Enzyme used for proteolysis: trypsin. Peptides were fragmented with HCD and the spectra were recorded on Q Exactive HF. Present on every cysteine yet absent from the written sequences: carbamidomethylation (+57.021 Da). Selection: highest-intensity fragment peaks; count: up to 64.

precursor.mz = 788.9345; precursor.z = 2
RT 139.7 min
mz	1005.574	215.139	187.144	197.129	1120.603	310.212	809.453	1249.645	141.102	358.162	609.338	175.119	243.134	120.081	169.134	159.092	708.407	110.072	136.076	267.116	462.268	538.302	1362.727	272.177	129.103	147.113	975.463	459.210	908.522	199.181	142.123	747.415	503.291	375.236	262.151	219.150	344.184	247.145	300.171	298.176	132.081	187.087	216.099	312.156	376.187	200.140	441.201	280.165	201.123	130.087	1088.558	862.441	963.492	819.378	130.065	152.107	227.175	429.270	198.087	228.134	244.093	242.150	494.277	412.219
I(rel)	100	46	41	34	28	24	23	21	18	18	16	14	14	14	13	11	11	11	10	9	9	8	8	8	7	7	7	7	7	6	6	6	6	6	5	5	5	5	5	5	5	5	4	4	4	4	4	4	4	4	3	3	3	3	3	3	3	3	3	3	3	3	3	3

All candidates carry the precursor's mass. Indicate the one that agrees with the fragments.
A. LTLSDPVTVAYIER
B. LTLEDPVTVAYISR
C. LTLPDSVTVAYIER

(B)
Series b and y, matched ions: 4 for A, 14 for B and 4 for C.

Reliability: 99%
Fragment annotation: 136.076 imm. Y, 175.119 y(1), 187.144 a(2), 197.129 b(2)-H2O, 201.123 int(VT), 215.139 b(2), 243.134 int(LE), 262.151 y(2), 280.165 int(PVT-H2O), 298.176 int(PVT), 310.212 b(3)-H2O, 312.156 int(DPV), 344.184 int(TLE), 358.162 int(LED), 375.236 y(3), 441.201 int(EDPV), 459.210 int(TLED), 503.291 y(9)^2, 538.302 y(4), 609.338 y(5), 708.407 y(6), 809.453 y(7), 908.522 y(8), 1005.574 y(9), 1120.603 y(10), 1249.645 y(11), 1362.727 y(12)